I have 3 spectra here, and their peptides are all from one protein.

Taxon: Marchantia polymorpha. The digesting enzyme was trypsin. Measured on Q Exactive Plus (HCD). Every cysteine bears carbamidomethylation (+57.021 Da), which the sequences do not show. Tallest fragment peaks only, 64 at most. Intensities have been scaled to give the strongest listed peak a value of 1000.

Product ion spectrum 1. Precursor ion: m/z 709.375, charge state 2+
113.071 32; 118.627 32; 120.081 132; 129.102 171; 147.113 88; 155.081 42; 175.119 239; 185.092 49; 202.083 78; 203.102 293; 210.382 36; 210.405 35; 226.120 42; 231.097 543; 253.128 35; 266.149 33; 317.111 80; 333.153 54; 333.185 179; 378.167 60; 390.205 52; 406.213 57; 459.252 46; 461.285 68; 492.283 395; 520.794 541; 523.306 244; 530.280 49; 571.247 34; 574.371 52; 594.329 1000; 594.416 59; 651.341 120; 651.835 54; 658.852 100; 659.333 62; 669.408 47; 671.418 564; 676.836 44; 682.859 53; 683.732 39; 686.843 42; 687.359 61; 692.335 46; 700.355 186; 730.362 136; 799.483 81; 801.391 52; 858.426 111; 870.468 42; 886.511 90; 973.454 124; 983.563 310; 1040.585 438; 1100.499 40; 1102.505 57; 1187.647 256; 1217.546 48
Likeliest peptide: TEFGPSQPLKGTR
Confidence: 99%
Other contenders: none
Fragment ions:
175.12 → y1+
333.19 → y3+
461.29 → y4+
574.37 → y5+
671.42 → y6+
799.48 → y7+
886.51 → y8+
983.56 → y9+
492.28 → y9++
1040.59 → y10+
520.79 → y10++
1187.65 → y11+
594.33 → y11++
658.85 → y12++
231.10 → b2+
378.17 → b3+
203.10 → a2+
155.08 → GP internal
185.09 → PS internal
226.12 → QP internal
120.08 → imm F

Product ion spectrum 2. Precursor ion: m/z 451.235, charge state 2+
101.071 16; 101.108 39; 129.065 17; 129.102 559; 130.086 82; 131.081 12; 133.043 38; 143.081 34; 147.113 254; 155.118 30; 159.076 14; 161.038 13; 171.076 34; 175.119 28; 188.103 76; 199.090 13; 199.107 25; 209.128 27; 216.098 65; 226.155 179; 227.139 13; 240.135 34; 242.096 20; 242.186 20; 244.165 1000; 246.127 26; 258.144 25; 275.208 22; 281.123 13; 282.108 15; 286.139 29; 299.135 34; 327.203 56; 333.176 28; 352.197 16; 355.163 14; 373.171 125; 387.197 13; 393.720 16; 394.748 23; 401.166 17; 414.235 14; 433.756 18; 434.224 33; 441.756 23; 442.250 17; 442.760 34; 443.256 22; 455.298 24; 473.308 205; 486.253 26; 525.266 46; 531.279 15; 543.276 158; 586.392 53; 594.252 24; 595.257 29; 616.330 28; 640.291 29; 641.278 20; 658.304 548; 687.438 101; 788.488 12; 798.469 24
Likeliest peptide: DGLKEDPK
Confidence: 99%
Other contenders: none
Fragment ions:
147.11 → y1+
244.17 → y2+
616.33 → y5+
393.72 → y7++
286.14 → b3+
414.24 → b4+
543.28 → b5+
658.30 → b6+
129.10 → y1-H2O+
130.09 → y1-NH3+
226.16 → y2-H2O+
227.14 → y2-NH3+
199.11 → b4-NH3++
525.27 → b5-H2O+
640.29 → b6-H2O+
641.28 → b6-NH3+
258.14 → a3+
242.19 → LK internal
355.16 → KED-H2O internal
373.17 → KED internal
486.25 → LKED internal
101.11 → imm K
Likely also present: NTTIPTKK [z=2] - b2+ 216.10, y2+ 275.21, y4+ 473.31, y5+ 586.39, y6+ 687.44, y7+ 788.49

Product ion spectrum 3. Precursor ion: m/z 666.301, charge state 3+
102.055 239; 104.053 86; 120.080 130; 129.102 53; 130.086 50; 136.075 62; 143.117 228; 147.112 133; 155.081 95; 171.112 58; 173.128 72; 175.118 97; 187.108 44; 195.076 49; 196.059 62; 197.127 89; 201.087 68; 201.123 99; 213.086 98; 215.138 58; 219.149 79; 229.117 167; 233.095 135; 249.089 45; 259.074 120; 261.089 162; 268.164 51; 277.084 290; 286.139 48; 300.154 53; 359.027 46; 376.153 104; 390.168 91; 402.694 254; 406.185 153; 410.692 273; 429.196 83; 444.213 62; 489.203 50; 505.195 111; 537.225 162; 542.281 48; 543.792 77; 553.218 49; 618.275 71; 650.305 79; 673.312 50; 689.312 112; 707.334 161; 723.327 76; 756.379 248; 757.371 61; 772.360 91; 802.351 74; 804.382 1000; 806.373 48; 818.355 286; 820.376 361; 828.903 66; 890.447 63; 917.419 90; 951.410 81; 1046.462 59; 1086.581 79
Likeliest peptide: M(+15.99)ELDLAEVEM(+15.99)PGLMACR
Confidence: 95%
Other contenders: none
Fragment ions:
175.12 → y1+
406.19 → y3+
537.23 → y4+
650.31 → y5+
707.33 → y6+
804.38 → y7+
402.69 → y7++
951.41 → y8+
277.08 → b2+
390.17 → b3+
505.20 → b4+
618.28 → b5+
689.31 → b6+
818.36 → b7+
917.42 → b8+
1046.46 → b9+
213.09 → b2-CH4SO+
259.07 → b2-H2O+
249.09 → a2+
143.12 → GL-CO internal
155.08 → PG internal
171.11 → GL internal
201.09 → AE internal
201.12 → LD-CO internal
229.12 → LD internal
268.16 → PGL internal
300.15 → DLA internal
376.15 → VEM(+15.99) internal
429.20 → DLAE internal
102.06 → imm E
104.05 → imm M

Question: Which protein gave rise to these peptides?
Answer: Adenosylhomocysteinase (AXG93_4360s1170, A0A176W2L4).

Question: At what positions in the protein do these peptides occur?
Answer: MELDLAEVEMPGLMACR (142-158), TEFGPSQPLKGTR (159-171), DGLKEDPK (298-305).

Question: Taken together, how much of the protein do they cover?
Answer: Together they cover 38 out of 600 residues (6%).